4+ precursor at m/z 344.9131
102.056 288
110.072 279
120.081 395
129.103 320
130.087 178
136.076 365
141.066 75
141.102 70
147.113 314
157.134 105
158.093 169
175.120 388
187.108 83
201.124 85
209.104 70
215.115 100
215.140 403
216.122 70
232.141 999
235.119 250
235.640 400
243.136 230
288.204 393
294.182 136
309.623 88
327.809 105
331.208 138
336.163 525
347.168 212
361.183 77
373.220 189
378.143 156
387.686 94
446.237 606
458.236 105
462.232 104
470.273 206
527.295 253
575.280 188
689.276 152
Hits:
  AGGHHNDLEDVGR: high
Molecular formula: C55H85N21O21
Theoretical neutral mass: 1375.6229 Da
Share of listed intensity explained: 35%
Cleavages seen: 6 of 12
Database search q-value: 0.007
Protein: Alanine--tRNA ligase, mitochondrial (AARS2, Q5JTZ9)
Protein positions: 111-123
Taxon: Homo sapiens
Fragment ions:
- 175.120: y1
- 232.141: y2
- 331.208: y3
- 446.237: y4
- 575.280: y5
- 689.276: b7
- 215.115: y2-NH3
- 158.093: a3
- 102.056: immonium E
- 110.072: immonium H

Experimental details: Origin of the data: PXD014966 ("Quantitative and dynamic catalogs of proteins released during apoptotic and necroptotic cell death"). Organism(s): Homo sapiens. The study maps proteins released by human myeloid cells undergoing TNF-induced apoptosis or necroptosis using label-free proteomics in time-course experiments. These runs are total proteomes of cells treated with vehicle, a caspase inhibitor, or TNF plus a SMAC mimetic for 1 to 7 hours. Protease used: trypsin. Fragmentation mode: HCD.